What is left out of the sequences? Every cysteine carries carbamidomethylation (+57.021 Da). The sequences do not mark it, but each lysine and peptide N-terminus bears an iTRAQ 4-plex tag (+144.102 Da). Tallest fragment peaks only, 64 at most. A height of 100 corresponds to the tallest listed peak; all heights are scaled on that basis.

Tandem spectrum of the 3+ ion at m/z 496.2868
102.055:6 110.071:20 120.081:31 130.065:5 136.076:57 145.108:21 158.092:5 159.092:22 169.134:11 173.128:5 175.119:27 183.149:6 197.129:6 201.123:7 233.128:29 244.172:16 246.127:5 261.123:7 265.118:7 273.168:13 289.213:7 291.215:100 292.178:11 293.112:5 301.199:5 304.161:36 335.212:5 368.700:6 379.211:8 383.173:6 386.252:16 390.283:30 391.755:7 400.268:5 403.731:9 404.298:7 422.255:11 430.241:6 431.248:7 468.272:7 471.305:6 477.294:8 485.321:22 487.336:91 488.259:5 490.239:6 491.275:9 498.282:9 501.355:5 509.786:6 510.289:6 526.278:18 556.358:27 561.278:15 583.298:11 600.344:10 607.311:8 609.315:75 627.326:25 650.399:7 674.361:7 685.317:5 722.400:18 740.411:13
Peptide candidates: {"FSFTLPYPVK": "secure, 99%"}
Mods: only the fixed ones
Elemental formula: C69[13C]6H111N13[15N]2O16
Calculated monoisotopic mass: 1485.8475 Da
Error: -6.0 ppm
Matched intensity: 59%
Cleavages seen: 9 of 9
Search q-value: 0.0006
Protein's organism: Mus musculus
Order taken from the database: none
Explained peaks:
102.055 6 n/a
110.071 20 n/a
120.081 31 immonium F
130.065 5 n/a
136.076 57 immonium Y
145.108 21 whole tag
158.092 5 n/a
159.092 22 n/a
169.134 11 internal PV-28
173.128 5 n/a
175.119 27 n/a
183.149 6 n/a
197.129 6 internal PV
201.123 7 n/a
233.128 29 internal PY-28
244.172 16 y3(2+)
246.127 5 n/a
261.123 7 internal PY
265.118 7 n/a
273.168 13 n/a
289.213 7 n/a
291.215 100 y1
292.178 11 b1
293.112 5 n/a
301.199 5 n/a
304.161 36 n/a
335.212 5 n/a
368.700 6 n/a
379.211 8 b2
383.173 6 n/a
386.252 16 n/a
390.283 30 y2
391.755 7 n/a
400.268 5 n/a
403.731 9 n/a
404.298 7 n/a
422.255 11 y6-17(2+)
430.241 6 n/a
431.248 7 n/a
468.272 7 n/a
471.305 6 n/a
477.294 8 n/a
485.321 22 n/a
487.336 91 y3
488.259 5 n/a
490.239 6 n/a
491.275 9 n/a
498.282 9 a3
501.355 5 n/a
509.786 6 n/a
510.289 6 n/a
526.278 18 b3
556.358 27 n/a
561.278 15 n/a
583.298 11 n/a
600.344 10 n/a
607.311 8 n/a
609.315 75 b4-18
627.326 25 b4
650.399 7 y4
674.361 7 n/a
685.317 5 n/a
722.400 18 b5-18
740.411 13 b5

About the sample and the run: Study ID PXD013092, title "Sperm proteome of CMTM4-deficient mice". The analysed material came from Mus musculus. Recorded for this sample: material: sperm; itraq mix: Cmtm4 knockout and wild type. The digestion used trypsin. Source instrument: Q Exactive.